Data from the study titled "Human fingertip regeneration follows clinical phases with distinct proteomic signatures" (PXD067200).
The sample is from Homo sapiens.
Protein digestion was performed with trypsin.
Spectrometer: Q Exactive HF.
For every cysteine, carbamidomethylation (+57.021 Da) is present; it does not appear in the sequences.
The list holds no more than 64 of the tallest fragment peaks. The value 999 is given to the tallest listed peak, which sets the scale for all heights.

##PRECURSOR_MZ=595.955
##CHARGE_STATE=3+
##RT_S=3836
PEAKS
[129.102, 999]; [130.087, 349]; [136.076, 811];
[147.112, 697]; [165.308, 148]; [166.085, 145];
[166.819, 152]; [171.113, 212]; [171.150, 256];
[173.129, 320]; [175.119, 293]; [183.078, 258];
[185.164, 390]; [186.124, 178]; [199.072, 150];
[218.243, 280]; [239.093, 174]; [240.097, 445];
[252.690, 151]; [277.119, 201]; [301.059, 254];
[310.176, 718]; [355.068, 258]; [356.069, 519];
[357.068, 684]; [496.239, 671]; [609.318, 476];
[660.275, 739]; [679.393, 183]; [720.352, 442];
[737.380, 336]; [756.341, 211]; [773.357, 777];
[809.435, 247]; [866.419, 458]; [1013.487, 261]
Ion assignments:
147.11  y1
310.18  y2
496.24  y4
609.32  y5
737.38  y6
866.42  y7
1013.49  y8
660.28  b5
773.36  b6
129.10  y1-H2O
130.09  y1-NH3
720.35  y6-NH3
756.34  b6-NH3
171.11  internal LG
277.12  internal FE
136.08  immonium Y
Peptide candidates:
  KQNCELFEQLGEYK (secure, 99%)
Chemical formula: C78H120N20O26S
Calculated mass: 1784.8403 Da
Bond coverage: 8 of 13
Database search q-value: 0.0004
From protein: Albumin (ALB, P02768)
Residues: 413-426
Species: Homo sapiens
Termini: one end was not made by the enzyme
Residues whose order the peaks leave open: K1-E5, G11-E12